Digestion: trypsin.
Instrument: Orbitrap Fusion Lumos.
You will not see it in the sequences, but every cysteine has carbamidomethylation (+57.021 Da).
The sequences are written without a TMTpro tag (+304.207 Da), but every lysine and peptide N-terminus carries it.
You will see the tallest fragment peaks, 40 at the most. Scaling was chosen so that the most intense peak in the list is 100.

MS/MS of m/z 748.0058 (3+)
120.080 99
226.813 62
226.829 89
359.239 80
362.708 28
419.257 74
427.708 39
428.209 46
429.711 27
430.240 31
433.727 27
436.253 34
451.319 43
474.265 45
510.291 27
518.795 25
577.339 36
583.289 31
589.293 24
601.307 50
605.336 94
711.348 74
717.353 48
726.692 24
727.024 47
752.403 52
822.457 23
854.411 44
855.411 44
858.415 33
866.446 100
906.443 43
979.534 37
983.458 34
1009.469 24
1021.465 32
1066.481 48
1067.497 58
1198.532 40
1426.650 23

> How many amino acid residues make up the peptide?
The peptide has 17 residues.

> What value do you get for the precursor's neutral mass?
By the relation M = (m/z − 1.00728) × 3, M is 2240.996 Da.

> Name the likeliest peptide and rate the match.
#1 MM(ox)QFMTMDGTFGNPASR | probable
#2 M(ox)MQFMTMDGTFGNPASR | outside chance

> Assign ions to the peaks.
120.080 is Imm-F; 430.240 is y_4; 436.253 is b_1; 583.289 is b_2; 601.307 is y_6; 711.348 is b_3; 858.415 is b_4; 906.443 is y_9; 1021.465 is y_10
Probably co-isolated: NWFNLMM(ox)EHQDDLAR [z=3] - 359.239 is y_3; 474.265 is y_4; 589.293 is y_5; 605.336 is b_2; 717.353 is y_6; 752.403 is b_3; 854.411 is y_7; 866.446 is b_4; 979.534 is b_5; 983.458 is y_8